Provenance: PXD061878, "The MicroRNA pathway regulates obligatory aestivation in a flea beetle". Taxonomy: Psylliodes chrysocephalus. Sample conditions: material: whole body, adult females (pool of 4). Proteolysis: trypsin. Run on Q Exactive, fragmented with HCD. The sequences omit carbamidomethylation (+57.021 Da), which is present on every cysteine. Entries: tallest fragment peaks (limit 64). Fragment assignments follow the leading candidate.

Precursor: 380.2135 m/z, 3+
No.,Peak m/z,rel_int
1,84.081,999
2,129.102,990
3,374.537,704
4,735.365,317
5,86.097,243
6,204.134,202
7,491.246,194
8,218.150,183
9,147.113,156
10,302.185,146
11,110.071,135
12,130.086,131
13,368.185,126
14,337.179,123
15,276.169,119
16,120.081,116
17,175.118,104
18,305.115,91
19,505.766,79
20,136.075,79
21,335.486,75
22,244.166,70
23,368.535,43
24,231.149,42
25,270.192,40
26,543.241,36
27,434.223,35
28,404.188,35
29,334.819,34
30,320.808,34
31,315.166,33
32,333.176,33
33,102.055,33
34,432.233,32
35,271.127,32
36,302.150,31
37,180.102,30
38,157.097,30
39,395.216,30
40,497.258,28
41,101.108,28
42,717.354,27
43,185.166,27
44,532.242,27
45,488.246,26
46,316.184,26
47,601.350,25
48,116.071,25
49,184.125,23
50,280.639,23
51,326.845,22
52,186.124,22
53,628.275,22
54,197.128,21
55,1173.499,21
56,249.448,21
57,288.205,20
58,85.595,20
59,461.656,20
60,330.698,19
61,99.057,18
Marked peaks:
147.113  y1 +K
204.134  y2 +G
333.176  y3 +E
434.223  y4 +T
491.246  y5 +G
735.365  y7 +PF
368.185  y7++
432.233  y8++ +K
505.766  y9++ +F
276.169  b2 +KF
129.102  y1-H2O
130.086  y1-NH3
186.124  y2-H2O
315.166  y3-H2O
717.354  y7-H2O
497.258  y9-NH3++
316.184  b5-NH3++
395.216  b7-NH3++
488.246  b9-NH3++
101.108  a1
374.537  prec-NH3+++
302.150  int PFG
532.242  int PFGTE
84.081  immonium K-NH3
102.055  immonium E
120.081  immonium F
Best hit: KFKPFGTEGK
Estimated probability: 99%
Modified residues: none; Formula: C54H83N13O14; Calculated monoisotopic mass: 1137.6182 Da; Error: +0.4 ppm; Share of listed intensity explained: 70%; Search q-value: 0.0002; From protein: Calreticulin (PSYICH_LOCUS3617, A0A9P0CJQ3); Protein positions: 79-88; Protein's organism: Psylliodes chrysocephalus; Neutral mass: 1137.619 Da